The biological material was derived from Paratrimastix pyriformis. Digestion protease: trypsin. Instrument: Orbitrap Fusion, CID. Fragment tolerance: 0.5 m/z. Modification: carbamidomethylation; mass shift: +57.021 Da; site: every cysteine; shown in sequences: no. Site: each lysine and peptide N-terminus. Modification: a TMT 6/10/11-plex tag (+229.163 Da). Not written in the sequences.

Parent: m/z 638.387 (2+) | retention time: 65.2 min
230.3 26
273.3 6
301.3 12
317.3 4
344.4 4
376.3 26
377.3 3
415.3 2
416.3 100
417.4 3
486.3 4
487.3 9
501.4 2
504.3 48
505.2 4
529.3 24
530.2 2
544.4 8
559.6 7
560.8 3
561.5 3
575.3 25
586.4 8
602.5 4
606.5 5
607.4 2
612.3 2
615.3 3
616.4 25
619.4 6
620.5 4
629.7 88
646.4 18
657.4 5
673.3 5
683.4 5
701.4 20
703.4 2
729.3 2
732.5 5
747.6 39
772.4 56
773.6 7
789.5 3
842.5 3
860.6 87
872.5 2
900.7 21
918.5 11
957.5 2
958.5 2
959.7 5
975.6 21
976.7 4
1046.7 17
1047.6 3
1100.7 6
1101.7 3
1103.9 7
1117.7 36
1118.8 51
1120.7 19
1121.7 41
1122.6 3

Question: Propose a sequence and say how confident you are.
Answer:
1) ADLTAAQK | very strong

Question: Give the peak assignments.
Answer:
  416.3 b2
  629.7 parent-H2O(2+)
  860.6 y6
  772.4 b6
  504.3 y2
  747.6 y5
  376.3 y1
  575.3 y3
  529.3 b3
  975.6 y7
  900.7 b7
  701.4 b5
  646.4 y4
  301.3 b1
  487.3 y2-NH3
  773.6 b6 13C
  273.3 a1
  683.4 b5-H2O
  486.3 y2-H2O
  976.7 y7 13C
  505.2 y2 13C
  602.5 a4
  842.5 y6-H2O
  377.3 y1 13C
  417.4 b2 13C
  530.2 b3 13C
  612.3 b4-H2O
  501.4 a3
  872.5 a7
  958.5 y7-NH3
  957.5 y7-H2O

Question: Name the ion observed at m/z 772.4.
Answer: Ion: b6. m/z: 772.4. Corresponds to the first 6 residues (ADLTAA), charge 1+.

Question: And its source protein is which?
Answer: Dynein heavy chain (PAPYR_11509, A0ABQ8U988), residues 387 to 394.

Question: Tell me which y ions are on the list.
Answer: y1, y2, y3, y4, y5, y6 and y7.

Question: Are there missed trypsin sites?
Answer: No.